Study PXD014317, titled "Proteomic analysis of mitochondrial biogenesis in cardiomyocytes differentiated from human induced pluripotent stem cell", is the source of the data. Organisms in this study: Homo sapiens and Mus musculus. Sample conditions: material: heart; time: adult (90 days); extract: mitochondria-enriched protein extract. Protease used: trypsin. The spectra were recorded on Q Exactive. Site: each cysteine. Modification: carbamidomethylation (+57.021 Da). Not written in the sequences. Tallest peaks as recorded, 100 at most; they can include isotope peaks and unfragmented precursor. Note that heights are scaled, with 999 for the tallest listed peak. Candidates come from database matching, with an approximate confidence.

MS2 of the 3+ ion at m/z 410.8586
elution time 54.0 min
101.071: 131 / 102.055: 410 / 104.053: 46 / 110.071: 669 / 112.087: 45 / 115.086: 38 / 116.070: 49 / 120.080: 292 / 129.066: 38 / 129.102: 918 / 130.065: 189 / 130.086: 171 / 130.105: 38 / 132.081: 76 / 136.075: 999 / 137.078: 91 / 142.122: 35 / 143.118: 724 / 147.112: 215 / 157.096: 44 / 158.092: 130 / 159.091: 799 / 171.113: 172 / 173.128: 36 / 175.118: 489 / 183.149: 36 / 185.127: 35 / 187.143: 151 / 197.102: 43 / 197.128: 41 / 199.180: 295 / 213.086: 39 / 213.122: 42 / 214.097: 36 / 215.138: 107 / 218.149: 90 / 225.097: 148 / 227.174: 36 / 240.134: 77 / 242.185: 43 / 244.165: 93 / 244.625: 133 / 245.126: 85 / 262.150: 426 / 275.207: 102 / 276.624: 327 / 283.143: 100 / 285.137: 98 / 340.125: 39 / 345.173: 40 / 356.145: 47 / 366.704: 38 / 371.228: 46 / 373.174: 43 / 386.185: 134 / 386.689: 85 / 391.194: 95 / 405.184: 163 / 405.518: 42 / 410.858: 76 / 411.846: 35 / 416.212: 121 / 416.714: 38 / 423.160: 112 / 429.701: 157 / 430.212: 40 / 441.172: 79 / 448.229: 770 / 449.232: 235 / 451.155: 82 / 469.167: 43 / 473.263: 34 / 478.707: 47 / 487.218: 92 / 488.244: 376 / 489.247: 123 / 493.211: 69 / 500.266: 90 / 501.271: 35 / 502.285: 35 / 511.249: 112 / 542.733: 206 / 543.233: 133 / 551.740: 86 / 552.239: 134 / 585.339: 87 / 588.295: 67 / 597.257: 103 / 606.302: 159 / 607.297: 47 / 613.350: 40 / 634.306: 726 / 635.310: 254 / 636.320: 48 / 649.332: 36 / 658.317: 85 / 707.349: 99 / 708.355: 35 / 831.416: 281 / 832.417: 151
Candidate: KEDSHWWSR (99%)
Precursor mass error: -3.1 ppm; Share of listed intensity explained: 42%; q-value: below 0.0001; Taxon: Mus musculus; Measured neutral mass: 1229.554 Da
Peaks accounted for: 175.118 is y1, 262.150 is y2, 448.229 is y3, 634.306 is y4, 386.185 is y5(2+), 429.701 is y6(2+), 487.218 is y7(2+), 551.740 is y8(2+), 373.174 is b3, 597.257 is b5, 158.092 is y1-NH3, 430.212 is y3-H2O, 478.707 is y7-NH3(2+), 542.733 is y8-H2O(2+), 240.134 is b2-H2O, 356.145 is b3-NH3, 345.173 is a3, 405.184 is precursor-NH3(3+), 410.858 is precursor(3+), 340.125 is internal-DSH, 469.167 is internal-EDSH, 102.055 is immonium E, 110.071 is immonium H, 112.087 is immonium R-NH3, 159.091 is immonium W, 386.689 is y5(2+) iso1, 405.518 is precursor-NH3(3+) iso1, 449.232 is y3 iso1, 543.233 is y8-H2O(2+) iso1, 635.310 is y4 iso1